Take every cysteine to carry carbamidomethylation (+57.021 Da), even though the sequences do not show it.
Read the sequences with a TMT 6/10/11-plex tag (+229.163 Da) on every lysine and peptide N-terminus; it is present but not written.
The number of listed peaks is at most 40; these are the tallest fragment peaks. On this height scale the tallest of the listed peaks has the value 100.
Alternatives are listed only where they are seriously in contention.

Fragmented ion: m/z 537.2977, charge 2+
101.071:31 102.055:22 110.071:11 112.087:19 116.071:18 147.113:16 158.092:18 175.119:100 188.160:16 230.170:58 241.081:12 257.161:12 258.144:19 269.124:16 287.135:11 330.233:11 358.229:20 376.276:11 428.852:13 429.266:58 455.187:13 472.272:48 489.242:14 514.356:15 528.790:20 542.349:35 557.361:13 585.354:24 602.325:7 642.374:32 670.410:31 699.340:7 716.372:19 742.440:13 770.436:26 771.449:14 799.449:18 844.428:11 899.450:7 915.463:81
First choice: QNLGQER
Confidence: near certain
Modified residues: only the fixed ones | Protein: Centrosome-associated protein CEP250 (CEP250, Q9BV73) | Organism: Homo sapiens | Neutral mass: 1072.581 Da
Marked peaks:
101.071 → immonium Q
102.055 → immonium E
112.087 → immonium R-NH3
158.092 → y1-NH3
175.119 → y1
230.170 → whole tag
287.135 → y2-NH3
330.233 → a1
358.229 → b1
472.272 → b2
489.242 → y4
528.790 → precursor-NH3(2+)
557.361 → a3
585.354 → b3
602.325 → y5
642.374 → b4
699.340 → y6-NH3
716.372 → y6
742.440 → a5
770.436 → b5

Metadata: Source species: Homo sapiens. Sample details: strain: A549; material: cells; time: 3 days after transfection; medium: DMEM with 10% fetal calf serum; mixed conditions: siControl and siKMT9alpha knock-down, 4 replicates each. The protein sample was treated with trypsin for digestion. Instrument: Q Exactive, HCD.